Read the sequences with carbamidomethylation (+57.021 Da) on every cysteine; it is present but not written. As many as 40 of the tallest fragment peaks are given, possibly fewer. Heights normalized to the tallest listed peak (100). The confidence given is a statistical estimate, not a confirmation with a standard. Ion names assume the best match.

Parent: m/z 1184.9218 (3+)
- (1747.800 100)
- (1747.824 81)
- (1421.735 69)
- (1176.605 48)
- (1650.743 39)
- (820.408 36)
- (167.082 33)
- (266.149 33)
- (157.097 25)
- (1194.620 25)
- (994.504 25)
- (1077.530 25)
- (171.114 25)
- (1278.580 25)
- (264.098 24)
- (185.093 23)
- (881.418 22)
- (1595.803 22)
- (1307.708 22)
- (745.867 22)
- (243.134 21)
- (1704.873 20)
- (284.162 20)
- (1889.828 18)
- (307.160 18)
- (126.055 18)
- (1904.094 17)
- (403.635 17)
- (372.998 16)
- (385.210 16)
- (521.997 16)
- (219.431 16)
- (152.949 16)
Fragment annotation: int PS-CO at 157.097, int PS-H2O at 167.082, int PS at 185.093, b2 at 243.134, int PSV-H2O at 266.149, int PSV at 284.162, int PSVT at 385.210, y7 at 820.408, b7 at 881.418, b8 at 994.504, b9-H2O at 1077.530, b10-H2O at 1176.605, b10 at 1194.620, y11 at 1278.580, b11 at 1307.708, b12 at 1421.735, y14 at 1650.743, b15 at 1704.873, y15 at 1747.824
Candidates, best first:
* IEVLCHELTVLNPSVTPPFQLDDDNLSETTR (good)
PTMs: only the fixed ones
Monoisotopic mass: 3551.7454 Da
Precursor error: -0.5 ppm
Share of listed intensity explained: 64%
Bonds covered: 11 of 30
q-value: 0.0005
From protein: Aspartate--tRNA(Asp/Asn) ligase (aspS, Q0KEG8)
Organism: Cupriavidus necator
Neutral mass: 3551.744 Da
Residues the ladder does not order: I1-E2, V3-E7, T9-V10, P13-V15, P18-Q20, L21-D24, N25-R31

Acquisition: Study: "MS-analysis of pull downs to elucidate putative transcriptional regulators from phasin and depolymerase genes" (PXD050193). Biological source: Cupriavidus necator H16. Experimental condition: strain: Re2058/pCB113 (derived from H16); material: promoter pull-down eluate from crude protein extract; medium: mineral salts medium with canola oil and urea; treatment: promoter DNA pull-down. The digesting enzyme was trypsin. Mass spectrometer: Q Exactive HF. Fragments with a clear isotope pattern were recalculated as singly charged ions.